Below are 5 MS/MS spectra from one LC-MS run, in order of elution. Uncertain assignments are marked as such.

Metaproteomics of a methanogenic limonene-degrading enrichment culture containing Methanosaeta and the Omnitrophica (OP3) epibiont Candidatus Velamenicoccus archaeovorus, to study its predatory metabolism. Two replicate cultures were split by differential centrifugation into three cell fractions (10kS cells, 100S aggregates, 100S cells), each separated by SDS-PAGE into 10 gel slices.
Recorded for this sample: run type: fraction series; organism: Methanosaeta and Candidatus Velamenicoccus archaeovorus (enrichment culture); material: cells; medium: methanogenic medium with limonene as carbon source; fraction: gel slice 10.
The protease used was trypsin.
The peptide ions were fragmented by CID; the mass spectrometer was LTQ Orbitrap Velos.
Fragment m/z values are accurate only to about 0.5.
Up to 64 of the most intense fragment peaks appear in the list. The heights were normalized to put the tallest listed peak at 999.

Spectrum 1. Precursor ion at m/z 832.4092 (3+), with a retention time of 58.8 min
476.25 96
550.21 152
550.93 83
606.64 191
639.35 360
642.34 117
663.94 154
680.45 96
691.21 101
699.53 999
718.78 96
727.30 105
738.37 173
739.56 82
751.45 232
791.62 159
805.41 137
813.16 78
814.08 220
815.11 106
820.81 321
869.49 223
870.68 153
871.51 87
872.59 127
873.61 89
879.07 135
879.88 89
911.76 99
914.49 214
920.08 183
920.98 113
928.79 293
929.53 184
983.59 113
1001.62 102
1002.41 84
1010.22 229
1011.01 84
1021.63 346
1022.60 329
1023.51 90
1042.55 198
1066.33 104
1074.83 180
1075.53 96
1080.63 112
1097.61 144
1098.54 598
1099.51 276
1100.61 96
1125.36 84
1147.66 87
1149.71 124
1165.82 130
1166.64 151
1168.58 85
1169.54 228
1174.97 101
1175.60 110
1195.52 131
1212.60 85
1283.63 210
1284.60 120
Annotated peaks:
y4 476.25
y5 639.35
y6 738.37
y7 869.49
y8 983.59
y9 1098.54
y10 1169.54
y11 1283.63
y11(2+) 642.34
y13(2+) 727.30
y14(2+) 791.62
b6 680.45
b7 751.45
b8 914.49
b9 1042.55
b11 1212.60
b12(2+) 663.94
b13(2+) 699.53
b15(2+) 814.08
b17-H2O(2+) 920.08
b18-H2O(2+) 1001.62
y6 M+1 739.56
y7 M+1 870.68
y11 M+1 1284.60
Peptide candidates: {"HQLLGMAYQGLNAN[Deamidated]NMVYETVK": "65%", "HQLLGMAYQGLN[Deamidated]ANNMVYETVK": "15%", "HQLLGMAYQGLNANN[Deamidated]MVYETVK": "10%"}
Too few site-determining ions to place the modification firmly.

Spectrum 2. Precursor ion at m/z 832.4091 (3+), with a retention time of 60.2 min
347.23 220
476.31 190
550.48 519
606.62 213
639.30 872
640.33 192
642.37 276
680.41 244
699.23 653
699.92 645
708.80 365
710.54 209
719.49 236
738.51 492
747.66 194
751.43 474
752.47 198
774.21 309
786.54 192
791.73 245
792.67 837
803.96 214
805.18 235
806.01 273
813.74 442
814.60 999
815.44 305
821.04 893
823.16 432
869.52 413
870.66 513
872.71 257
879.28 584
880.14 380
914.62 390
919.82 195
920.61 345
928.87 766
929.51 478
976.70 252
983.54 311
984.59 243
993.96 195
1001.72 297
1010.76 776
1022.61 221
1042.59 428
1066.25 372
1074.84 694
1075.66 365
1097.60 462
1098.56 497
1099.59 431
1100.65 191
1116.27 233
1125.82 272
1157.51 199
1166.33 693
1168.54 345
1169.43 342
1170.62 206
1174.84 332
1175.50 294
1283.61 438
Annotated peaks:
y3 347.23
y4 476.31
y5 639.30
y6 738.51
y7 869.52
y8 983.54
y9 1097.60
y10 1168.54
y11 1283.61
y11(2+) 642.37
y12(2+) 699.23
y14(2+) 791.73
b6 680.41
b7 751.43
b8 914.62
b9 1042.59
b10(2+) 550.48
b13(2+) 699.92
b17(2+) 928.87
b18(2+) 1010.76
b20(2+) 1125.82
b21(2+) 1175.50
b15-H2O(2+) 805.18
b18-H2O(2+) 1001.72
y5 M+1 640.33
b7 M+1 752.47
y8 M+1 984.59
Peptide candidates: {"HQLLGMAYQGLN[Deamidated]ANNMVYETVK": "70%", "HQLLGMAYQGLNAN[Deamidated]NMVYETVK": "15%", "HQLLGMAYQGLNANN[Deamidated]MVYETVK": "15%"}
Too few site-determining ions to place the modification firmly.

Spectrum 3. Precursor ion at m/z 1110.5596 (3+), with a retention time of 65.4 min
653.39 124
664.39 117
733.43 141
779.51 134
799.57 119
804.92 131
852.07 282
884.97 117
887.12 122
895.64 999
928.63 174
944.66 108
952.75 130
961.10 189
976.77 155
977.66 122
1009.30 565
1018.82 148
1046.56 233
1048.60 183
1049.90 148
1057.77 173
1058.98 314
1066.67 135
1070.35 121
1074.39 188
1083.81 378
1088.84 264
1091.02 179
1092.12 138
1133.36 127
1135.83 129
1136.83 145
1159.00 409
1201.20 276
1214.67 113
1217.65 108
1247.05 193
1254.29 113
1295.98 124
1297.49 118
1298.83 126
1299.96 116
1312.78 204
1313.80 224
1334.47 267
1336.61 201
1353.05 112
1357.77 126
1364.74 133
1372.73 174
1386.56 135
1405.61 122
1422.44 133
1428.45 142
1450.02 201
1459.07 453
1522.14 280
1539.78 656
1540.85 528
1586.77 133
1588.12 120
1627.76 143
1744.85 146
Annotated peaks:
y8 928.63
y9 1057.77
y11(2+) 653.39
y16(2+) 852.07
y17(2+) 895.64
y20(2+) 1009.30
y21(2+) 1058.98
y23(2+) 1159.00
y28(2+) 1372.73
y30(2+) 1459.07
b14 1312.78
b17 1539.78
b25(2+) 1136.83
b26(2+) 1201.20
b17 M+1 1540.85
Peptide candidates: {"AEVLN[Deamidated]GGQGSVSIVGAVSPAGGDFTEPVTQNTLR with an M+1 precursor": "70%"}

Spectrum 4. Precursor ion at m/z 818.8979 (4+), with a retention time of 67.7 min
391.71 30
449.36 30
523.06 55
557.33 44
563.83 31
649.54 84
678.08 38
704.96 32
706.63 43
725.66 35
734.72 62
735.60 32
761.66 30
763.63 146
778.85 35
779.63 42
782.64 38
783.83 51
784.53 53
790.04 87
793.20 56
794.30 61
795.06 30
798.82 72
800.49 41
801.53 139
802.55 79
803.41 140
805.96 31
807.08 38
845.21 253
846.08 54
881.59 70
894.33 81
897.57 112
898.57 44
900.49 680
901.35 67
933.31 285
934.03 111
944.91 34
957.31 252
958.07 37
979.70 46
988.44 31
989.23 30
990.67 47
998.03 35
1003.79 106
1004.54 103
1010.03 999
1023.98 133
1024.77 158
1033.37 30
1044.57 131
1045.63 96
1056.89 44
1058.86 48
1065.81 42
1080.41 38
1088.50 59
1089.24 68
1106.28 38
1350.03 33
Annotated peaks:
y8 897.57
y9 1044.57
y12(2+) 649.54
y16(2+) 763.63
y17(2+) 845.21
y19(2+) 944.91
y23(3+) 803.41
y26(3+) 900.49
y27(3+) 933.31
b20(2+) 988.44
b28(3+) 934.03
y20-H2O(2+) 1004.54
b6-H2O 557.33
y8 M+1 898.57
y9 M+1 1045.63
Peptide candidates: {"VM[Oxidation]GTAVGFSFFSHSIYGGGGPGVFN[Deamidated]GNHVVTR": "95%"}
Elemental formula: C148H214N40O43S
Calculated mass: 3271.5509 Da
Error: +3.5 ppm
Intensity explained: 38%
Bond coverage: 10 of 31
Residues the ladder does not order: V1-A5, G7-S9, F10-H13, S14-I15, P21-V23, N25-H28, V29-R32

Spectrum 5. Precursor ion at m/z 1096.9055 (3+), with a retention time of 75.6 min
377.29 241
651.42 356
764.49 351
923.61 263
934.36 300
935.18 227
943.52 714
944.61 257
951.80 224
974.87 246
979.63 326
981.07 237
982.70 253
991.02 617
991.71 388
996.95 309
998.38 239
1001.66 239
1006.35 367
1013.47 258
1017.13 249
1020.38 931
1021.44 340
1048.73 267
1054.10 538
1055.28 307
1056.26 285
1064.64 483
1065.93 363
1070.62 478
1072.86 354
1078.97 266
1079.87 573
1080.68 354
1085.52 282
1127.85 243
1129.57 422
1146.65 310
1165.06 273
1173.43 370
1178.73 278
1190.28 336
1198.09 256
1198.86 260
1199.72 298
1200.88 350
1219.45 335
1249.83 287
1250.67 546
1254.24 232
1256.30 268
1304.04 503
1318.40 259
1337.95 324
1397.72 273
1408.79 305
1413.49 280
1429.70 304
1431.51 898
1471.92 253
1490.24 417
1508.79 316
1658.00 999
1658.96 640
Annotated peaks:
y9 943.52
y11 1127.85
y19(2+) 1020.38
y21(2+) 1129.57
y24(2+) 1250.67
y28(2+) 1429.70
b12 1178.73
b19(2+) 951.80
b23(2+) 1173.43
b11-H2O 1013.47
y9 M+1 944.61
Peptide candidates: {"KLSTSVGDEGGFAPNLQSNEEALGLIIDAITK with an M+1 precursor": "85%"}
Elemental formula: C143H235N37O51
Calculated mass: 3286.6933 Da
Intensity explained: 20%
Bond coverage: 8 of 31
Residues the ladder does not order: K1-T4, S5-D8, E9-G11, P14-N19, A22-L23, G24-K32